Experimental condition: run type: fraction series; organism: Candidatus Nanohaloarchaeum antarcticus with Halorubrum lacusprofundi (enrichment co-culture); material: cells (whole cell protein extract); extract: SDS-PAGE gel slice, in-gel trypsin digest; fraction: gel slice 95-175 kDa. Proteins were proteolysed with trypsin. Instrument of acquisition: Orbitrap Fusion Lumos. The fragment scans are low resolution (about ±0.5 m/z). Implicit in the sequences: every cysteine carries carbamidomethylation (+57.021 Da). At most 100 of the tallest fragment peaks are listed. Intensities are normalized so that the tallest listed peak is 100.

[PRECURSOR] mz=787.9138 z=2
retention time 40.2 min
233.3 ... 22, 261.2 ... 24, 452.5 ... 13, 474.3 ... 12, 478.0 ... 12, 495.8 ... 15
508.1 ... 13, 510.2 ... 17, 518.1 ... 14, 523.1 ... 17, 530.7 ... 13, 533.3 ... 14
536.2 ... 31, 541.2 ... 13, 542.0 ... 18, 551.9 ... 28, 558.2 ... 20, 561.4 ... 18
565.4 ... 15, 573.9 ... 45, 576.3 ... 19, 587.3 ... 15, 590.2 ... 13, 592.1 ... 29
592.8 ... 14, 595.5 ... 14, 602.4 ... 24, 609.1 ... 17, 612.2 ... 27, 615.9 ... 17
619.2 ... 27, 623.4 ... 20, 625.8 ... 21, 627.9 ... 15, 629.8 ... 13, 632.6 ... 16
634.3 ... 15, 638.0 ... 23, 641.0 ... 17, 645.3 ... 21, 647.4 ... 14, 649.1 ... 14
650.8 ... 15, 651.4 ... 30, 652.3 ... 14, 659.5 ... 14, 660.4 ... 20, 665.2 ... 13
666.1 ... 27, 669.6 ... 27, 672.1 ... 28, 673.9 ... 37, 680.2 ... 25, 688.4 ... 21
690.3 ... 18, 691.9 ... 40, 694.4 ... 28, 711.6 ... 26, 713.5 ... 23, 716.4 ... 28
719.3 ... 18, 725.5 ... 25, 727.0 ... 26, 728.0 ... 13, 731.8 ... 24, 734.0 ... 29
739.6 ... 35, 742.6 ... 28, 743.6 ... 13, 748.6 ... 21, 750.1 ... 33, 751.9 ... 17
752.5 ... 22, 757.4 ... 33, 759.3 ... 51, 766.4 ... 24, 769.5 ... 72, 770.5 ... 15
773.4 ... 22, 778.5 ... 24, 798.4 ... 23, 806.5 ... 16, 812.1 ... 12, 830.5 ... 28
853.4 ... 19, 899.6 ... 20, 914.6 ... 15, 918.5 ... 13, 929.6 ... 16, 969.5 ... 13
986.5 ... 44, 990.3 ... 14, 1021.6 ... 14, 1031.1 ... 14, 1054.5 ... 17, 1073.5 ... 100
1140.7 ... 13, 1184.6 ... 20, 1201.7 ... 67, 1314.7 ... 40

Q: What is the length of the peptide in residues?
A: Its length is 13 residues.

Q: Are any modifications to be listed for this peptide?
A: No reportable modification.

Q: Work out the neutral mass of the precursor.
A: (m/z − 1.00728) × 2 = 1573.813 Da.

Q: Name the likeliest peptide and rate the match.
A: LFLQSSTFDTFLR
Conf.: 0.99

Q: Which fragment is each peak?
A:
- y4, 536.2
- y5, 651.4
- y6, 798.4
- y7, 899.6
- y8, 986.5
- y9, 1073.5
- y10, 1201.7
- y11, 1314.7
- b2, 261.2
- y5-NH3, 634.3
- y8-NH3, 969.5
- y10-NH3, 1184.6
- b7-H2O, 759.3
- a2, 233.3
- a4, 474.3
- a5, 561.4
- y5 isotope, 652.3

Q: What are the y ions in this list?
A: y4, y5, y6, y7, y8, y9, y10 and y11.

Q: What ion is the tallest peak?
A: The ion at m/z 1073.5 is y9, corresponding to the last 9 residues (SSTFDTFLR), charge 1+.

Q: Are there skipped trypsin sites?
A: None.

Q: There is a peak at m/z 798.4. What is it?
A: m/z 798.4 corresponds to y6, i.e. the last 6 residues (FDTFLR), charge 1+.